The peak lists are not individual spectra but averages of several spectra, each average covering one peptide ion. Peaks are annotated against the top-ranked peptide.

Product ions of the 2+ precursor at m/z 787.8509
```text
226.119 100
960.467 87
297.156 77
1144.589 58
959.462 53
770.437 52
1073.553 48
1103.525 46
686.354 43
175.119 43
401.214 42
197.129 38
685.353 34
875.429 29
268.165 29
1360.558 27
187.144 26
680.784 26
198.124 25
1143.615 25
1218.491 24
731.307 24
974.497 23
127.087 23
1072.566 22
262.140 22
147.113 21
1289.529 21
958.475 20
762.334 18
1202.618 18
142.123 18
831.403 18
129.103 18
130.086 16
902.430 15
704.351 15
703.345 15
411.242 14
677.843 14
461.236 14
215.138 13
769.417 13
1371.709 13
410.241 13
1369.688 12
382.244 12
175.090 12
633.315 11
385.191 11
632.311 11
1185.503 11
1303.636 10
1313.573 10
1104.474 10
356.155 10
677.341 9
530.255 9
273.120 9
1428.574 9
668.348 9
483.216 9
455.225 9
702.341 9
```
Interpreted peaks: y1 +K = 147.113, y2 +D = 262.140, y4 +AQ = 461.236, y10 = 1218.491, y11 +A = 1289.529, y12 +A = 1360.558, y12²⁺ = 680.784, y13²⁺ +T = 731.307, b2 +LT = 215.138, b11 = 1185.503, b12 +Q = 1313.573, b13 +D = 1428.574, y1-H2O = 129.103, y1-NH3 = 130.086, b2-H2O = 197.129, b3-H2O = 268.165, a2 = 187.144
ID: LTAADYEDNVAQDK with a sodium ion in place of a proton (+21.982 Da) (unlocalised) - very high
Protein match: 2-methylcitrate dehydratase (prpD, P77243)
Species: Escherichia coli

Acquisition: Derived from Escherichia coli. Peptide fragmentation: HCD.